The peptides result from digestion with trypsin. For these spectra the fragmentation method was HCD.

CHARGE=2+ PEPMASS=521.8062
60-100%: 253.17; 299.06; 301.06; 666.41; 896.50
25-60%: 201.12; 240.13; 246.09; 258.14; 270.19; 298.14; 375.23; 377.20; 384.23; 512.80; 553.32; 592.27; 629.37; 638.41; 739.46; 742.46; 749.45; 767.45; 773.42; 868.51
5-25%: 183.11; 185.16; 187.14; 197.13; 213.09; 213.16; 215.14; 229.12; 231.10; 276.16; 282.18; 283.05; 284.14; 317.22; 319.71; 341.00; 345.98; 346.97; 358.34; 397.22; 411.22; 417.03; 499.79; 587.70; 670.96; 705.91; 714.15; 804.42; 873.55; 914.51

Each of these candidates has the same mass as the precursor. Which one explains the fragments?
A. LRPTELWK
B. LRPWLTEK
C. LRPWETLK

B.

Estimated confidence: near certain, 98%
Fragment annotation:
- y(2)+, 276.16
- y(3)+, 377.20
- y(6)+, 773.42
- b(2)+, 270.19
- b(4)+, 553.32
- b(5)+, 666.41
- b(6)+, 767.45
- b(6)++, 384.23
- b(7)+, 896.50
- y(2)-H2O+, 258.14
- b(2)-NH3+, 253.17
- b(6)-H2O+, 749.45
- b(6)-H2O++, 375.23
- a(5)+, 638.41
- a(6)+, 739.46
- a(7)+, 868.51
- precursor-H2O++, 512.80
- PWL internal, 397.22